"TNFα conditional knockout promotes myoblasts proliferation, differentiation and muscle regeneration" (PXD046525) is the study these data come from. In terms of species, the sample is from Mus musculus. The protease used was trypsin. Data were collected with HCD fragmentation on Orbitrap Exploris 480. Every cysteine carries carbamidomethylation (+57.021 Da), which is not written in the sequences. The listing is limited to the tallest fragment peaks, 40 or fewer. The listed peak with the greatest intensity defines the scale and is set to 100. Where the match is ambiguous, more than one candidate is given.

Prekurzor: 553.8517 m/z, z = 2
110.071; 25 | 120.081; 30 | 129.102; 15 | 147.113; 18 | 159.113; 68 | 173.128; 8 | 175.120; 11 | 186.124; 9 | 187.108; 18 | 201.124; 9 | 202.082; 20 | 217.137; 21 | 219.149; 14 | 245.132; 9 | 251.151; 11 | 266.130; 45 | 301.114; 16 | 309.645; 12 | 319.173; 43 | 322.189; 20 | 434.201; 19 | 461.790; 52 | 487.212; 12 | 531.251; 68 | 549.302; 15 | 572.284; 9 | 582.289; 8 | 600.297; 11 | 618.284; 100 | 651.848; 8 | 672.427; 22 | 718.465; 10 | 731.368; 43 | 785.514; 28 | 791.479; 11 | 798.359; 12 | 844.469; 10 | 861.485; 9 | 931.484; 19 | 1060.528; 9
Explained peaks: 461.790 = y8^2; 785.514 = y7; 110.071 = imm(H); 672.427 = y6; 322.189 = b3; 147.113 = y1; 129.102 = y1-H2O; 718.465 = b7
Candidate peptides:
#1 ALHLLAVLEK (99%)
Molecular formula: C52H91N13O13 | Monoisotopic mass: 1105.6859 Da | Mass error: +2.6 ppm | Backbone bonds with an ion: 5 of 9 | Protein: CCR4-NOT transcription complex subunit 10 (Cnot10, Q8BH15) | Observed mass: 1105.689 Da | Residues the ladder does not order: A1-L2, L5-V7, L8-E9